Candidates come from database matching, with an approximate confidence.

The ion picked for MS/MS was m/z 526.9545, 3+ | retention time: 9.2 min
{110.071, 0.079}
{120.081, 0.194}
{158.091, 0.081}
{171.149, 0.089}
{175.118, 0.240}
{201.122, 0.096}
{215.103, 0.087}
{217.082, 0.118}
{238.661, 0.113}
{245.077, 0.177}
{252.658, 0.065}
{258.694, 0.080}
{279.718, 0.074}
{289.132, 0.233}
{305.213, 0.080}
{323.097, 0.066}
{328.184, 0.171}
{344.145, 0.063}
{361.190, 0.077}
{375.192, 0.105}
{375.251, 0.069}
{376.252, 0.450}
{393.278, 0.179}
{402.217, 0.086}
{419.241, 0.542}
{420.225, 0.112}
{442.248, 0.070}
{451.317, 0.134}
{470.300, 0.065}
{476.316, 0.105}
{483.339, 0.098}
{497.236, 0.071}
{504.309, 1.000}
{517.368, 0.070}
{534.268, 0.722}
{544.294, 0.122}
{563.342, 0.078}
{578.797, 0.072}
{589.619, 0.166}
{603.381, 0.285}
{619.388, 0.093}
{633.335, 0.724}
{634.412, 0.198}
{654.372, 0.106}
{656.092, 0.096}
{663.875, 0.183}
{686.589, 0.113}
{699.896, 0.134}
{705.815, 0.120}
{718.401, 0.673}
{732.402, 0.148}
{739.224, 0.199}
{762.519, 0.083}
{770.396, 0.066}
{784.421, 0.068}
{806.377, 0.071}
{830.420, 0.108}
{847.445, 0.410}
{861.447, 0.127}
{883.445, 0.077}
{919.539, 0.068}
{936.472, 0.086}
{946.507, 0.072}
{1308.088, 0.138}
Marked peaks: y1 +R 175.118; y3 +IM 419.241; y4 +D 534.268; y5 +V 633.335; y6 +V 732.402; y7 +E 861.447; b1 +[+304.2071]-A 376.252; b2 +Q 504.309; b3 +V 603.381; b4 +D 718.401; b5 +E 847.445; b6 +V 946.507; y1-NH3 158.091; y2-NH3 289.132; y3-NH3 402.217; b5-NH3 830.420; a2 476.316; internal-VD 215.103; internal-DE-CO 217.082; internal-DE 245.077; internal-EVV 328.184; internal-VDE 344.145; tag ion 305.213
Sequence: [+304.2071]-AQVDEVVDIMR 99%
PTMs: a TMTpro tag on the N-terminus | Elemental formula: C61[13C]7H116N16[15N]2O22S | Calculated monoisotopic mass: 1577.8408 Da | Bonds covered: 9 of 10 | Protein's organism: Homo sapiens | Observed mass: 1577.842 Da | Order not shown by the fragments: I9-M10

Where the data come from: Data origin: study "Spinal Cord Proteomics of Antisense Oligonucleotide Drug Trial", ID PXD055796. This sample is of Homo sapiens origin. Sample details: run type: fraction series; material: spinal cord tissue; extract: high-pH reversed-phase peptide fraction; fraction: 57. Proteins were proteolysed with trypsin. These are HCD spectra acquired on Orbitrap Astral.